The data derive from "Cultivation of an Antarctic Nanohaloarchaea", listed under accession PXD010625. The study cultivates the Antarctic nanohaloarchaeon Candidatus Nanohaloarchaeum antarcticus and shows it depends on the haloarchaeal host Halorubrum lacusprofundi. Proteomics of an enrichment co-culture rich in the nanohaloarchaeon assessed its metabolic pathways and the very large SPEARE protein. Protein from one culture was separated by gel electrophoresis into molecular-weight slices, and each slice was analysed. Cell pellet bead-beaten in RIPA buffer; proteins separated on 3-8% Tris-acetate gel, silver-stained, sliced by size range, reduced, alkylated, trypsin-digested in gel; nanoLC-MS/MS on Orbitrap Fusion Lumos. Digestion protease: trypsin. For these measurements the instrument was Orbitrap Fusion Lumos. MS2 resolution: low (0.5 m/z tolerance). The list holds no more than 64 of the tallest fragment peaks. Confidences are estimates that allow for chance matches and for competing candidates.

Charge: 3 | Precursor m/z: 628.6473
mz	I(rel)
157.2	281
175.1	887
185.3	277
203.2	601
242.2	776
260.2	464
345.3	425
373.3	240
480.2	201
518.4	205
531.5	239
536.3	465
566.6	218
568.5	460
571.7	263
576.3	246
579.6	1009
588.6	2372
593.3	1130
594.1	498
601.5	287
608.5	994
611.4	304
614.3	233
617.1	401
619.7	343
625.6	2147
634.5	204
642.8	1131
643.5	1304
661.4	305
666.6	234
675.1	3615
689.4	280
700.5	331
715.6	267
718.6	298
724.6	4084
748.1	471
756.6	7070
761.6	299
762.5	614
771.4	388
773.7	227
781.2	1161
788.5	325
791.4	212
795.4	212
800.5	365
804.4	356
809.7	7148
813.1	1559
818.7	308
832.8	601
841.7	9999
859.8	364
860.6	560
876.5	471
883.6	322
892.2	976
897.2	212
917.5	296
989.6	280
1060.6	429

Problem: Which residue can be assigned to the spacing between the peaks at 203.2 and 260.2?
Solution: Subtraction gives 57.0, which matches the residue mass of glycine (G) (57.0).

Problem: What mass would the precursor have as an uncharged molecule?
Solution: Multiplying (m/z − 1.00728) by 3 gives a neutral mass of 1882.920 Da.

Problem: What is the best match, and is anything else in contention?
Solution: TTGLYVNSM(ox)LAGEEARR (firm, 99%)

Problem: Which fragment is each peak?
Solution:
841.7: y15^2+
756.6: y13^2+
675.1: y12^2+
625.6: y11^2+
813.1: y14^2+
643.5: y5-NH3
892.2: y16^2+
175.1: y1
242.2: b3-H2O
203.2: b2
536.3: b5
260.2: b3
568.5: y10^2+
771.4: y7-NH3
788.5: y7
373.3: b4
531.5: y4
518.4: b5-H2O

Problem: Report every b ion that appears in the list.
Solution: b2, b3, b4 and b5.

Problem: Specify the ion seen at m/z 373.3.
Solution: What appears at m/z 373.3 is b4, namely the first 4 residues (TTGL), charge 1+.

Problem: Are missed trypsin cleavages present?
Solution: Uncut after R16; total 1.

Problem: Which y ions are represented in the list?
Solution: y1, y4, y7, y10, y11, y12, y13, y14, y15 and y16.